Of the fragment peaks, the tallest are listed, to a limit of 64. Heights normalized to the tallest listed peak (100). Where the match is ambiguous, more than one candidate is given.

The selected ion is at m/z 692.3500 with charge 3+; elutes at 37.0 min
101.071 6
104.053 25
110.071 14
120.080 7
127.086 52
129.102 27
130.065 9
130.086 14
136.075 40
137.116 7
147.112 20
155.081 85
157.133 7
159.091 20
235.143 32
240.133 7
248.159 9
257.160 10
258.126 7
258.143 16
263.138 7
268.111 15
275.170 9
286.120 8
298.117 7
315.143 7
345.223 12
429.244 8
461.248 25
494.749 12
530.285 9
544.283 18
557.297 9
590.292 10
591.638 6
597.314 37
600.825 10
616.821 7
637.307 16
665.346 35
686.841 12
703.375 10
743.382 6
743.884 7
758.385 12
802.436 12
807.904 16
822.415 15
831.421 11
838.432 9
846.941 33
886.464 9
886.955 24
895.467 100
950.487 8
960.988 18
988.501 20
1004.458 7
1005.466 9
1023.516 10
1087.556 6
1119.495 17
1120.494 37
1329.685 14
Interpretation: GPMPPNRISHGEVLEWQK - 99%
Elemental formula: C92H143N27O26S | Precursor error: -6.6 ppm | Matched intensity: 64% | Protein: Serrate RNA effector molecule homolog (SRRT, Q9BXP5) | Position in protein: 647-664 | Protein's organism: Homo sapiens | Measured neutral mass: 2074.028 Da | Order not fixed by the main ion series: G1-P2, P5-S9, G11-E12
Fragment annotation:
* 101.071 = imm(Q)
* 104.053 = imm(M)
* 110.071 = imm(H)
* 127.086 = a2
* 129.102 = y1-H2O
* 130.086 = y1-NH3
* 147.112 = y1
* 155.081 = b2
* 159.091 = imm(W)
* 257.160 = y2-H2O
* 258.126 = a3
* 258.143 = y2-NH3
* 268.111 = b3-H2O
* 275.170 = y2
* 286.120 = b3
* 315.143 = WQ internal
* 461.248 = y3
* 590.292 = y4
* 597.314 = y15 3+
* 637.307 = b12 2+
* 686.841 = b13 2+
* 703.375 = y5
* 743.382 = b14 2+
* 743.884 = b14 2+ isotope
* 802.436 = y6
* 807.904 = b15 2+
* 838.432 = y14-NH3 2+
* 846.941 = y14 2+
* 886.464 = y15-H2O 2+
* 886.955 = y15-NH3 2+
* 895.467 = y15 2+
* 950.487 = b9
* 960.988 = y16 2+
* 988.501 = y8

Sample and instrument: The analysed material came from Homo sapiens. Protease: trypsin. Dissociation method: HCD.